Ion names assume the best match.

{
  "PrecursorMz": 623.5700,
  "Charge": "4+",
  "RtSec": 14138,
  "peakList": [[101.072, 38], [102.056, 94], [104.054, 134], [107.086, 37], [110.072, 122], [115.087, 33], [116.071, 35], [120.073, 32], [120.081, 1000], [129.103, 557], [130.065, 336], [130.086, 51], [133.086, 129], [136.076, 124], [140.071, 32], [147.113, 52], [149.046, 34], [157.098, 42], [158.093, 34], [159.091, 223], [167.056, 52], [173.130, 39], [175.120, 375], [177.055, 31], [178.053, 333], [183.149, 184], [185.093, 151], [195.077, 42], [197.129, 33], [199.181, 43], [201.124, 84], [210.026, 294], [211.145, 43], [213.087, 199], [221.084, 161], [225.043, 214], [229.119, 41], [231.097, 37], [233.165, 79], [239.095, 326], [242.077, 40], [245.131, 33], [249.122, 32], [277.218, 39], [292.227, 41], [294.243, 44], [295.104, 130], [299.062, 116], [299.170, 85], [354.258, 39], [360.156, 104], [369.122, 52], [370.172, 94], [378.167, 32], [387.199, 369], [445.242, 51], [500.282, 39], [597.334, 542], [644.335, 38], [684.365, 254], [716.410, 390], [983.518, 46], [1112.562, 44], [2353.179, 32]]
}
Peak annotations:
- a1, 102.06
- imm M, 104.05
- imm F, 120.08
- internal GV-CO, 129.10
- internal GV, 157.10
- y1-NH3, 158.09
- imm W, 159.09
- y1, 175.12
- internal PL-CO, 183.15
- internal SP, 185.09
- internal LS, 201.12
- internal PL, 211.15
- b2-H2O, 213.09
- internal ID, 229.12
- b2, 231.10
- internal TF, 249.12
- y5^2, 299.17
- b3-H2O, 360.16
- y3-NH3, 370.17
- b3, 378.17
- y3, 387.20
- y4, 500.28
- y5, 597.33
- y6, 684.37
- y8, 983.52
- y9, 1112.56
Ranked matches:
- ETFIDSGVMSAIKEWLSPLPDR, very likely, 90%
PTMs: none; Molecular formula: C112H175N27O35S; Calculated monoisotopic mass: 2490.2465 Da; Mass error: +1.8 ppm; Bonds covered: 9 of 21; Taxon: Homo sapiens; Order taken from the database: E1-T2, I4-K13, W15-L16, P20-D21

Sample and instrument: Sample from Homo sapiens. Sample conditions: material: peripheral blood mononuclear cells; treatment: inflammatory stimulation; extract: nuclear proteins; method: Q Exactive LC-MS/MS. The protease here was trypsin. The spectra were recorded with HCD fragmentation.